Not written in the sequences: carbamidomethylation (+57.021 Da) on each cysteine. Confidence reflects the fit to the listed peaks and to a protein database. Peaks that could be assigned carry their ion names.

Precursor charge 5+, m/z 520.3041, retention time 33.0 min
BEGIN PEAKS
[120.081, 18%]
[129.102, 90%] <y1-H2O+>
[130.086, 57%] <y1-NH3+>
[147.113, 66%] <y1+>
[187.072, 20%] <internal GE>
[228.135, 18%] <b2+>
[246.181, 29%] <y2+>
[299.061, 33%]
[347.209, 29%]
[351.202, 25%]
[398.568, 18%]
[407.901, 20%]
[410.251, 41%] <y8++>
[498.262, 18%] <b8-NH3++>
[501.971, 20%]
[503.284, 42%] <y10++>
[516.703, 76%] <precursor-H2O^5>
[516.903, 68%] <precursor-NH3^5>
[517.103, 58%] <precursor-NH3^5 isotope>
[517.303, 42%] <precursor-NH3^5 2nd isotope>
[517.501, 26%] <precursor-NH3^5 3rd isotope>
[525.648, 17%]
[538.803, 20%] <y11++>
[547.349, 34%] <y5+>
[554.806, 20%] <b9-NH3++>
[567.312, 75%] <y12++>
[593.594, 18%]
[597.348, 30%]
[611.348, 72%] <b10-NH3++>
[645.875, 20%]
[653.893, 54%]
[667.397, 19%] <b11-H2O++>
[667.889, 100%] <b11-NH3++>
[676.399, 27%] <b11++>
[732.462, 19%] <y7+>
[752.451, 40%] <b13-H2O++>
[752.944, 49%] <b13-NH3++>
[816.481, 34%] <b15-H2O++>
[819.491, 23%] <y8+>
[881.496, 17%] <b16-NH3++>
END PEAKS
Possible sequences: {"QVYRATHRLLLLGAGESGKSTIVK": "good"}
Mods: none | Formula: C115H197N35O33 | Bond coverage: 10 of 23 | Source protein: Guanine nucleotide-binding protein G(s) subunit alpha isoforms short (GNAS, P63092) | Protein positions: 35-58 | Taxon: Homo sapiens | Measured neutral mass: 2596.484 Da | Order not fixed by the main ion series: Q1-V2, Y3-L11, G15-E16, G18-K19, S20-I22

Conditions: Sample species: Homo sapiens. Proteolysis: trypsin. These are HCD spectra.